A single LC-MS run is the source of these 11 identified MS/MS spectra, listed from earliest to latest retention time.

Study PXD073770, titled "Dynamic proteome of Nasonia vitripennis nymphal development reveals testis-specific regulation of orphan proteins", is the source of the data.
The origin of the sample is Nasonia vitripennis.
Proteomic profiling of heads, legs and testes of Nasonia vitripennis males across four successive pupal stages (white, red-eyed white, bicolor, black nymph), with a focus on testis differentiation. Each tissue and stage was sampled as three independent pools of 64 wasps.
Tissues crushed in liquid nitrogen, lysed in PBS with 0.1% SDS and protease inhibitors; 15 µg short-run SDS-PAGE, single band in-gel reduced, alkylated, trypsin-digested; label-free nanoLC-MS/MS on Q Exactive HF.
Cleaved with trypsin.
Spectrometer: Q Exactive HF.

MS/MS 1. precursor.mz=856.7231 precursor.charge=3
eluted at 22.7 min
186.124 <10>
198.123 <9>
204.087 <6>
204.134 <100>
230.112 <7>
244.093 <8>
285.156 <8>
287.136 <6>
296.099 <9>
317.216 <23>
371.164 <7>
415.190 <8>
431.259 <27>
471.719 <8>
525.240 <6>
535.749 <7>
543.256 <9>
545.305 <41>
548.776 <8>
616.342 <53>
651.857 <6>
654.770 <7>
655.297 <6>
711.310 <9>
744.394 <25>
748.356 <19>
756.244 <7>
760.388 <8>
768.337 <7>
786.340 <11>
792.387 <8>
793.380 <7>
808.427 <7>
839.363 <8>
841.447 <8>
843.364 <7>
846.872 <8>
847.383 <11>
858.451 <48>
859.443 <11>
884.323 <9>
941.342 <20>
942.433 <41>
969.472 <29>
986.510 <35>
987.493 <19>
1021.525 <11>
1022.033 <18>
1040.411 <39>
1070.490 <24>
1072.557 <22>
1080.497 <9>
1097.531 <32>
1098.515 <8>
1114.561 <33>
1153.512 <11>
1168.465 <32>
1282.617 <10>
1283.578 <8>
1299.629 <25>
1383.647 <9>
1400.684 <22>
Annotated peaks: 204.134 (y2+) | 317.216 (y3+) | 431.259 (y4+) | 545.305 (y5+) | 616.342 (y6+) | 744.394 (y7+) | 858.451 (y8+) | 986.510 (y9+) | 1114.561 (y10+) | 1299.629 (y12+) | 1400.684 (y13+) | 296.099 (b2+) | 884.323 (b7+) | 941.342 (b8+) | 1040.411 (b9+) | 1168.465 (b10+) | 186.124 (y2-H2O+) | 969.472 (y9-NH3+) | 1097.531 (y10-NH3+) | 1282.617 (y12-NH3+) | 1383.647 (y13-NH3+) | 198.123 (b2-H3PO4+) | 543.256 (b5-H3PO4+) | 786.340 (b7-H3PO4+) | 843.364 (b8-H3PO4+) | 942.433 (b9-H3PO4+) | 471.719 (b9-H3PO4++) | 1070.490 (b10-H3PO4+) | 535.749 (b10-H3PO4++) | 654.770 (b12-H2O++) | 230.112 (internal QT) | 244.093 (internal DQ) | 285.156 (internal QGV) | 287.136 (internal QTG) | 371.164 (internal QQN) | 415.190 (internal QTGQ)
Hits: {"KS(ph)PTM(ox)DQGVQTGQQQNQANNIGK": 0.95}
Mods: phosphorylation on S2 and oxidation on M5 | Elemental formula: C99H167N34O42PS | Precursor mass error: +1.5 ppm | From protein: Uncharacterized protein (100121988, A0A7M7ISY5) | Order not fixed by the main ion series: K1-S2, P3-Q7, G12-Q13, G22-K23

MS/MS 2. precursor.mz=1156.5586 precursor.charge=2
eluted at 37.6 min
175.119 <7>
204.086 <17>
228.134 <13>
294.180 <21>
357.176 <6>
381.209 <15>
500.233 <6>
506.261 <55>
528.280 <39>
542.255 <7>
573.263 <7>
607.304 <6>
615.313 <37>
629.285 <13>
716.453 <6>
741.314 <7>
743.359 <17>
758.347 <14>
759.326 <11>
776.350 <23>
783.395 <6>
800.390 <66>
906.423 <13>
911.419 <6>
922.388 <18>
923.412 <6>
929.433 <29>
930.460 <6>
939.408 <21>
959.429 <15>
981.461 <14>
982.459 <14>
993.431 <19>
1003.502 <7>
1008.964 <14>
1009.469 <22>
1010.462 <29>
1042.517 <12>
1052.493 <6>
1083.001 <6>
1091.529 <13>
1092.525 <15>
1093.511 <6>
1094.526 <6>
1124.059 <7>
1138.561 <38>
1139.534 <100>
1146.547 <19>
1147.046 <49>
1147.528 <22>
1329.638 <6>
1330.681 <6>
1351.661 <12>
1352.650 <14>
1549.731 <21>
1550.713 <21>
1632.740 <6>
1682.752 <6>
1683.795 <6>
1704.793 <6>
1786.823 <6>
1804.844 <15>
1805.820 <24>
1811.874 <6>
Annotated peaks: 294.180 (y2+) | 506.261 (y4+) | 607.304 (y5+) | 981.461 (y9+) | 1094.526 (y10+) | 1351.661 (y12+) | 1682.752 (y15+) | 500.233 (b5+) | 743.359 (b7+) | 959.429 (b9+) | 1329.638 (b12+) | 1632.740 (b15+) | 1804.844 (b17+) | 1008.964 (b19++) | 1549.731 (y14-H2O+) | 1550.713 (y14-NH3+) | 1786.823 (b17-H2O+) | 1146.547 (p-H2O++) | 1147.046 (p-NH3++) | 982.459 (y9+ iso1) | 1009.469 (b19++ iso1)
Hits: {"SPSVEKDTDKEISSEATPDFK with an M+2 precursor": 0.99}
Mods: none | Elemental formula: C98H156N24O40 | Order not fixed by the main ion series: S1-E5, T8-D9, K10-E11, S13-E15, P18-D19, F20-K21

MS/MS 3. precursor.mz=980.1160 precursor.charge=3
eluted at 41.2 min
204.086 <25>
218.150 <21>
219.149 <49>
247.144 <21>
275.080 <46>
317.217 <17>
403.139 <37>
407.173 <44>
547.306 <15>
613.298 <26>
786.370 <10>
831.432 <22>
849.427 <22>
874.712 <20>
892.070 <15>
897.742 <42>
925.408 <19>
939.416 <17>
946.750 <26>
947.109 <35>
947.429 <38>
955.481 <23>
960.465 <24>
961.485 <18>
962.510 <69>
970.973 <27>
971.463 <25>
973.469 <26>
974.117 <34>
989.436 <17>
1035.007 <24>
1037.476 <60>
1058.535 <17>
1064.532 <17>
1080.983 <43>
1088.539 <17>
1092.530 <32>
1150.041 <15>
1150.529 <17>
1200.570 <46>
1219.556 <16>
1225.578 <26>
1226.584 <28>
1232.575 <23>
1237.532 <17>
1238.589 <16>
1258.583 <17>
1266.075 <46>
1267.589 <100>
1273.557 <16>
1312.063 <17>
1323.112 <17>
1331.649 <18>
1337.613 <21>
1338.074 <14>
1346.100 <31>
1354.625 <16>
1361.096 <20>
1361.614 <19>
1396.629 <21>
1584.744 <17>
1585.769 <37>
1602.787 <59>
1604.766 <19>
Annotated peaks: 218.150 (y2+) | 317.217 (y3+) | 547.306 (y5+) | 831.432 (y7+) | 960.465 (y8+) | 1088.539 (y9+) | 1225.578 (y10+) | 613.298 (y10++) | 1354.625 (y11+) | 970.973 (y16++) | 1035.007 (y17++) | 1092.530 (y18++) | 1150.041 (y19++) | 1200.570 (y20++) | 1266.075 (y21++) | 1346.100 (y22++) | 897.742 (y22+++) | 247.144 (b2+) | 407.173 (b3+) | 925.408 (b15++) | 989.436 (b16++) | 1337.613 (y11-NH3+) | 1237.532 (b20-H2O++) | 219.149 (a2+) | 974.117 (p-NH3+++) | 1226.584 (y10+ iso1)
Hits: {"VFC(cam)MTDDKEDKTLEHQEHFTEVAK with an M+1 precursor": 0.99}
Mods: carbamidomethylation on C3 | Elemental formula: C126H193N33O44S2 | Order not fixed by the main ion series: V1-F2, E9-L13, H18-F19, T20-E21, A23-K24

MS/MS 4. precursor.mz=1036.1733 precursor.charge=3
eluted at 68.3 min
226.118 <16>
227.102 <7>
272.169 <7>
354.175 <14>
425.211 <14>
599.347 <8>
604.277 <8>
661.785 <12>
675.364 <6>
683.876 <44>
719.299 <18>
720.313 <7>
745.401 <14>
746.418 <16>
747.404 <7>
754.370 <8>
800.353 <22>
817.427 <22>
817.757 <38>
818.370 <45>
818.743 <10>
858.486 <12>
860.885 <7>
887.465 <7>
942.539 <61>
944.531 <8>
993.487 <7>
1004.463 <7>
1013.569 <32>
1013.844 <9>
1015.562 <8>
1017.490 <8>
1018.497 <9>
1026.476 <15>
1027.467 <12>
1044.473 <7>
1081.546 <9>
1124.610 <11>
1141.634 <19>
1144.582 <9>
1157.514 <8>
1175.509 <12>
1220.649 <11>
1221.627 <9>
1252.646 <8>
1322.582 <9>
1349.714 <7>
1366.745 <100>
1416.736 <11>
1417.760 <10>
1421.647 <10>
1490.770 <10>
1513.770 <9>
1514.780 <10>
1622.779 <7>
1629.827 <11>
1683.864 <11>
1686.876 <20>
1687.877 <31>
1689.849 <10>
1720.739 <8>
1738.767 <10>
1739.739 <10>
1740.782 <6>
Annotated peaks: 599.347 (y5+) | 746.418 (y6+) | 942.539 (y8+) | 1013.569 (y9+) | 1141.634 (y10+) | 1366.745 (y12+) | 683.876 (y12++) | 1683.864 (y15+) | 719.299 (b6+) | 818.370 (b7+) | 1044.473 (b9+) | 1175.509 (b10+) | 1322.582 (b11+) | 661.785 (b11++) | 1421.647 (b12+) | 1738.767 (b15+) | 1124.610 (y10-NH3+) | 1252.646 (y11-NH3+) | 1349.714 (y12-NH3+) | 675.364 (y12-NH3++) | 754.370 (b7-CH4SO+) | 800.353 (b7-H2O+) | 1157.514 (b10-H2O+) | 1720.739 (b15-H2O+) | 860.885 (b15-H2O++) | 226.118 (internal PQ) | 227.102 (internal PE) | 354.175 (internal PQQ) | 425.211 (internal PQQA) | 604.277 (internal PEMFV)
Hits: {"EAEM(ox)NKVPEMFVDTTPQQAPVFTTHLK with an M+2 precursor": 0.90}
Mods: oxidation on M4 | Elemental formula: C137H214N34O44S2 | Order not fixed by the main ion series: E1-K6, P8-E9, D13-T15, P16-Q17, P20-V21, T23-K27

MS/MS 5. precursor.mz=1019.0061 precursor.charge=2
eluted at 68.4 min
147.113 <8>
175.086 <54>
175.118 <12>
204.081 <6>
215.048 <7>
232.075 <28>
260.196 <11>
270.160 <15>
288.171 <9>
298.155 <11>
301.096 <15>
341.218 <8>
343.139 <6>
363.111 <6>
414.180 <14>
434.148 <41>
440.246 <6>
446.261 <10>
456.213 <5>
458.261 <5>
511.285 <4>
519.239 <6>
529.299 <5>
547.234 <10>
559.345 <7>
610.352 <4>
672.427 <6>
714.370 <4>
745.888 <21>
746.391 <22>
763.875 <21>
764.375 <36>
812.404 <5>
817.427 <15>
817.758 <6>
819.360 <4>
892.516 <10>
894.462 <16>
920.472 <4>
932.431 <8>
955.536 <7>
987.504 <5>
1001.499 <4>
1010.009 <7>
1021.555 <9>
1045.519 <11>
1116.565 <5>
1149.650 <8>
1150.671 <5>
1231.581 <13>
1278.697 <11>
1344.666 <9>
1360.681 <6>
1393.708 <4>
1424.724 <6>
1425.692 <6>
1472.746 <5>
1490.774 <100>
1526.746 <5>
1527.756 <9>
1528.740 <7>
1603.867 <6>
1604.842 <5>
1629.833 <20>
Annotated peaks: 147.113 (y1+) | 260.196 (y2+) | 446.261 (y4+) | 559.345 (y5+) | 672.427 (y6+) | 892.516 (y8+) | 1021.555 (y9+) | 511.285 (y9++) | 1149.650 (y10+) | 1278.697 (y11+) | 1393.708 (y12+) | 1490.774 (y13+) | 745.888 (y13++) | 1603.867 (y14+) | 232.075 (b2+) | 434.148 (b3+) | 547.234 (b4+) | 1472.746 (y13-H2O+) | 894.462 (y15-H2O++) | 204.081 (a2+) | 519.239 (a4+) | 1010.009 (p-H2O++) | 363.111 (internal C(cam)W(ox)) | 746.391 (y13++ iso1)
Hits: {"AC(cam)W(ox)IPDEKEGYLLGEIK": 0.90}
Mods: carbamidomethylation on C2 and oxidation on W3 | Elemental formula: C92H141N21O29S | Precursor mass error: +2.5 ppm | Order not fixed by the main ion series: A1-C2, G10-Y11, G14-E15

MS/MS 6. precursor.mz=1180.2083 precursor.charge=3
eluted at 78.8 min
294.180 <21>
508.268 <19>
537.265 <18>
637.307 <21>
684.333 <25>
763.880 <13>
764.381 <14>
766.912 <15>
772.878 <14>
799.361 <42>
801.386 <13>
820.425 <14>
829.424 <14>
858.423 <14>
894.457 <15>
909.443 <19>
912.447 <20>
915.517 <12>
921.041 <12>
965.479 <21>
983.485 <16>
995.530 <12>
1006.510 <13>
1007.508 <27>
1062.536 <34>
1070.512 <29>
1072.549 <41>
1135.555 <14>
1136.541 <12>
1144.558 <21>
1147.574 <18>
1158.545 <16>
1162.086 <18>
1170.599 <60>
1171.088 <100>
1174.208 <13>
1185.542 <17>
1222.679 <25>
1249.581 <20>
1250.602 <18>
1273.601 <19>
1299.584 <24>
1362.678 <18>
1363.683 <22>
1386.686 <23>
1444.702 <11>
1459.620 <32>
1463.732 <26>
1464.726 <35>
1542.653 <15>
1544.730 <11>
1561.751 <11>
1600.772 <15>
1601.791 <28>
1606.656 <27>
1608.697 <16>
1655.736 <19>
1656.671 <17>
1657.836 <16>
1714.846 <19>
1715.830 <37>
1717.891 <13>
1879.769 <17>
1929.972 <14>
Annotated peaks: 294.180 (y2+) | 537.265 (y4+) | 684.333 (y5+) | 799.361 (y6+) | 912.447 (y7+) | 983.485 (y8+) | 1070.512 (y9+) | 1185.542 (y10+) | 1299.584 (y11+) | 1459.620 (y12+) | 1606.656 (y13+) | 1879.769 (y15+) | 1007.508 (b9+) | 1144.558 (b10+) | 1273.601 (b11+) | 637.307 (b11++) | 1386.686 (b12+) | 772.878 (b14++) | 1657.836 (b15+) | 829.424 (b15++) | 909.443 (b16++) | 965.479 (y8-H2O+) | 1542.653 (y13-CH4SO+) | 1655.736 (y14-CH4SO+) | 763.880 (b14-H2O++) | 764.381 (b14-NH3++) | 820.425 (b15-H2O++)
Hits: {"VKGSEYETLHELGTIC(cam)IM(ox)C(cam)NDSAIDFNEFK with an M+2 precursor": 0.99}
Mods: carbamidomethylation on C16, oxidation on M18 and carbamidomethylation on C19 | Elemental formula: C152H234N38O53S3 | From protein: Calcium-transporting ATPase (100113791, A0A7M7T782) | Order not fixed by the main ion series: V1-L9, G13-T14, N27-E28, F29-K30

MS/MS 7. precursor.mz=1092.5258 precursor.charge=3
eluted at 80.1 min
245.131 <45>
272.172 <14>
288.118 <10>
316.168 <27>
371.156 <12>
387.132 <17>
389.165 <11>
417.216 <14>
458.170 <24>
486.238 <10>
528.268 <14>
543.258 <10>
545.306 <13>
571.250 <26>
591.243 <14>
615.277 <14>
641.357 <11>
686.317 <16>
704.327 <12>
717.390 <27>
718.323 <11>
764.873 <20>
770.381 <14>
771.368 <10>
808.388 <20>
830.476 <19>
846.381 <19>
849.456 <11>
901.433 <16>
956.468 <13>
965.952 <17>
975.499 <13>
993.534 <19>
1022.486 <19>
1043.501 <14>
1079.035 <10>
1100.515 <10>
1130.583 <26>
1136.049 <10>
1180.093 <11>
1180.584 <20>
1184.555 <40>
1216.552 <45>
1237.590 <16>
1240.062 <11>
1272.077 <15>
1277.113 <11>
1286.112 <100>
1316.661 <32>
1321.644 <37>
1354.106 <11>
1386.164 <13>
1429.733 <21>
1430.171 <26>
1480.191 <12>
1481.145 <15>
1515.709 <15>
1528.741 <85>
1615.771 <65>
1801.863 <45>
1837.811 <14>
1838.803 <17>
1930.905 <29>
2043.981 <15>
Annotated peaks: 272.172 (y2+) | 545.306 (y5+) | 717.390 (y7+) | 830.476 (y8+) | 993.534 (y9+) | 1130.583 (y10+) | 1316.661 (y12+) | 1528.741 (y14+) | 764.873 (y14++) | 1615.771 (y15+) | 808.388 (y15++) | 1801.863 (y16+) | 901.433 (y16++) | 1930.905 (y17+) | 965.952 (y17++) | 2043.981 (y18+) | 1022.486 (y18++) | 1079.035 (y19++) | 1180.093 (y21++) | 1237.590 (y22++) | 1286.112 (y23++) | 1321.644 (y24++) | 1386.164 (y25++) | 1480.191 (y27++) | 1515.709 (y28++) | 245.131 (b2+) | 316.168 (b3+) | 417.216 (b4+) | 704.327 (b7+) | 1277.113 (y23-H2O++) | 486.238 (b5-H2O+) | 615.277 (b6-H2O+) | 686.317 (b7-H2O+) | 288.118 (internal SEA) | 389.165 (internal ATSE) | 528.268 (internal PDTTL) | 543.258 (internal EHYI)
Hits: {"MIATSEAPDTTLLEWSPDGEHYITATTAPR with an M+1 precursor": 0.99}
Mods: none | Elemental formula: C143H220N36O50S | From protein: Eukaryotic translation initiation factor 2A (A0A7M6UUZ8) | Order not fixed by the main ion series: M1-I2, P17-D18, G19-E20, T24-A25, T26-A28, P29-R30

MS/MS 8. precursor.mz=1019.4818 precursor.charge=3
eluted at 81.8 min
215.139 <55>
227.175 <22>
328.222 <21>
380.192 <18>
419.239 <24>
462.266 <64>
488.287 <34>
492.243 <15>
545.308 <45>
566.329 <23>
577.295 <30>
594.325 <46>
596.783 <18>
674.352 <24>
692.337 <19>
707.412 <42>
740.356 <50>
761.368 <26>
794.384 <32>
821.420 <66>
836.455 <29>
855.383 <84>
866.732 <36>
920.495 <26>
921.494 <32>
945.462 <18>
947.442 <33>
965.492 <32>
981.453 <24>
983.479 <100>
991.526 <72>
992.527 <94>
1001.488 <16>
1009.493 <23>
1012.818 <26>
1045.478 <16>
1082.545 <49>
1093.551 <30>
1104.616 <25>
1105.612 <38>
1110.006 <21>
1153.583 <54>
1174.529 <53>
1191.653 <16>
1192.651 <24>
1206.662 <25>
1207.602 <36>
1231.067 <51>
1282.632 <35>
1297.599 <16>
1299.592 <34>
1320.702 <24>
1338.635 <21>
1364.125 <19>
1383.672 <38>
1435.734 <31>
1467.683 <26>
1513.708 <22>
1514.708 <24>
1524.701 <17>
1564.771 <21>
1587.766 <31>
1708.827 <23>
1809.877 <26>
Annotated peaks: 462.266 (y4+) | 577.295 (y5+) | 740.356 (y6+) | 855.383 (y7+) | 983.479 (y8+) | 492.243 (y8++) | 1082.545 (y9+) | 1153.583 (y10+) | 1282.632 (y11+) | 1383.672 (y12+) | 692.337 (y12++) | 1587.766 (y14+) | 794.384 (y14++) | 981.453 (y17++) | 1045.478 (y18++) | 1110.006 (y19++) | 1174.529 (y20++) | 1231.067 (y21++) | 1299.592 (y22++) | 1364.125 (y23++) | 947.442 (y24+++) | 215.139 (b2+) | 328.222 (b3+) | 594.325 (b5+) | 707.412 (b6+) | 836.455 (b7+) | 965.492 (b8+) | 1093.551 (b9+) | 1207.602 (b10+) | 1338.635 (b11+) | 1467.683 (b12+) | 1524.701 (b13+) | 1513.708 (y13-NH3+) | 566.329 (a5+) | 1012.818 (p-H2O+++) | 227.175 (internal LI) | 380.192 (internal IEH) | 1514.708 (y13-NH3+ iso1)
Hits: {"TLIEHLEEQNMEGFTEAVKDYDSISR with an M+2 precursor": 0.99}
Mods: none | Elemental formula: C131H204N34O48S | From protein: Soluble NSF attachment protein (A0A7M7QDW3) | Order not fixed by the main ion series: T1-L2, S23-R26

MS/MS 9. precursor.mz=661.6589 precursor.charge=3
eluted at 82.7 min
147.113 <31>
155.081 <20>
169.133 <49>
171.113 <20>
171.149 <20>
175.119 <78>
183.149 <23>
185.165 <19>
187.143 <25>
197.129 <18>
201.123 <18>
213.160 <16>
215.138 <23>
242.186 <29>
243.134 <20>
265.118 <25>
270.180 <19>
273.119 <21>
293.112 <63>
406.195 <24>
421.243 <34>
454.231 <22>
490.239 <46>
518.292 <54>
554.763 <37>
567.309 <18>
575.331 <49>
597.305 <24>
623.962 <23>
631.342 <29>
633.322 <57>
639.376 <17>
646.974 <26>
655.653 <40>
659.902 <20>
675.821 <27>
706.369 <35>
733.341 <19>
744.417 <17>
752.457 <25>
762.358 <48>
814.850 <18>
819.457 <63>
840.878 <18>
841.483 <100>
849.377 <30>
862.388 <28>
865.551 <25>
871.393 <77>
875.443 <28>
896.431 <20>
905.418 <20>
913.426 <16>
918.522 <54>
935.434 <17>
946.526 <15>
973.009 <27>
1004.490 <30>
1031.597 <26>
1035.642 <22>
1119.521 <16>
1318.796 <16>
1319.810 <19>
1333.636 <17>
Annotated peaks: 175.119 (y1+) | 518.292 (y4+) | 633.322 (y5+) | 762.358 (y6+) | 875.443 (y7+) | 1004.490 (y8+) | 1119.521 (y9+) | 1333.636 (y11+) | 814.850 (y13++) | 871.393 (y14++) | 935.434 (y15++) | 623.962 (y15+++) | 242.186 (b2+) | 490.239 (b8++) | 554.763 (b9++) | 675.821 (b11++) | 733.341 (b12++) | 862.388 (y14-H2O++) | 169.133 (b3-H2O++) | 655.653 (p-H2O+++)
Hits: {"LKLEQTLDELEDTLER with a calcium ion in place of two protons (+37.947 Da); the site is not settled": 0.90}

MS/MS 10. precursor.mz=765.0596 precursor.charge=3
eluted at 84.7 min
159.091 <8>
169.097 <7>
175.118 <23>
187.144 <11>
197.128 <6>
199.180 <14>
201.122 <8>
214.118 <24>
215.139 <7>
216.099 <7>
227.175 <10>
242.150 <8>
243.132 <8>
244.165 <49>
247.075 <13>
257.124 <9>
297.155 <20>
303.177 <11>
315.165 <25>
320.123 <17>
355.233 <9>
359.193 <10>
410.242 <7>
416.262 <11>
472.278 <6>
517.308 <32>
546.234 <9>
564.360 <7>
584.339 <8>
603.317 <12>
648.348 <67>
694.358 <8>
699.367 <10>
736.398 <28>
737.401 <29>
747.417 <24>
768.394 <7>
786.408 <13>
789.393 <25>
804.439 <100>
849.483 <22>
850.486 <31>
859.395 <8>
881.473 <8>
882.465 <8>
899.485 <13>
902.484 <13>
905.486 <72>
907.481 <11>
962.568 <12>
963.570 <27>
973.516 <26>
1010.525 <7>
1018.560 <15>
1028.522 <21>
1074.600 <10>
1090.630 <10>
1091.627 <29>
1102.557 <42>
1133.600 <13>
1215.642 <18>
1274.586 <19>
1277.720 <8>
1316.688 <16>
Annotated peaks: 175.118 (y1+) | 303.177 (y2+) | 416.262 (y3+) | 517.308 (y4+) | 648.348 (y5+) | 747.417 (y6+) | 804.439 (y7+) | 905.486 (y8+) | 1018.560 (y9+) | 1133.600 (y10+) | 227.175 (b2+) | 355.233 (b3+) | 584.339 (b5+) | 699.367 (b6+) | 899.485 (b8+) | 1028.522 (b9+) | 1274.586 (b11+) | 768.394 (b7-H2O+) | 881.473 (b8-H2O+) | 882.465 (b8-NH3+) | 199.180 (a2+) | 187.144 (internal LT-CO) | 197.128 (internal LT-H2O) | 201.122 (internal SL) | 215.139 (internal LT) | 242.150 (internal LQ) | 243.132 (internal LE) | 247.075 (internal MD) | 257.124 (internal QQ)
Hits: {"ILQQTDSLEMDLTGVMTLQR with an M+1 precursor": 0.99}
Mods: none | Elemental formula: C96H166N26O34S2 | Order not fixed by the main ion series: Q4-T5, S7-L8

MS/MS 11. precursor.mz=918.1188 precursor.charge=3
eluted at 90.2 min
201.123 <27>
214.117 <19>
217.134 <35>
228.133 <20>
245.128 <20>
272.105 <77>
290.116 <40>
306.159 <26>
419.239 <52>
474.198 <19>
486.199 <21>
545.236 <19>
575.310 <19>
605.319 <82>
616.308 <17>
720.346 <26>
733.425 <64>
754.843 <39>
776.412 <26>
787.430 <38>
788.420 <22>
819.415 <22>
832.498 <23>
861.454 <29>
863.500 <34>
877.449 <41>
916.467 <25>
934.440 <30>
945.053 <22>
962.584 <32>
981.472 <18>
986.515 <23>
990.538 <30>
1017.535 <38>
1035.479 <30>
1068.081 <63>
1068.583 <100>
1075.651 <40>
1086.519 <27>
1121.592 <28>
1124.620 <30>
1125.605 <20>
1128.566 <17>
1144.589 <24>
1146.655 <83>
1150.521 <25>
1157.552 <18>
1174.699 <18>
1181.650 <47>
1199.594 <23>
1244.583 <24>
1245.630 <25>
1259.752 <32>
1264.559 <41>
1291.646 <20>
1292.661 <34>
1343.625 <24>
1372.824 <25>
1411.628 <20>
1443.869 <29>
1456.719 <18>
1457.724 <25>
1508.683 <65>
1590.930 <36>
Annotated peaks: 419.239 (y3+) | 605.319 (y4+) | 720.346 (y5+) | 819.415 (y6+) | 934.440 (y7+) | 1150.521 (y9+) | 1264.559 (y10+) | 1411.628 (y11+) | 1508.683 (y12+) | 754.843 (y12++) | 1144.589 (b12+) | 214.117 (internal GGV) | 474.198 (internal PFND)
Hits: {"AGSFVLLQGGVDVPFNDTDVDWPFR with an M+1 precursor": 0.98}
Mods: none | Elemental formula: C127H183N31O38 | Order not fixed by the main ion series: A1-D12, D17-T18, P23-R25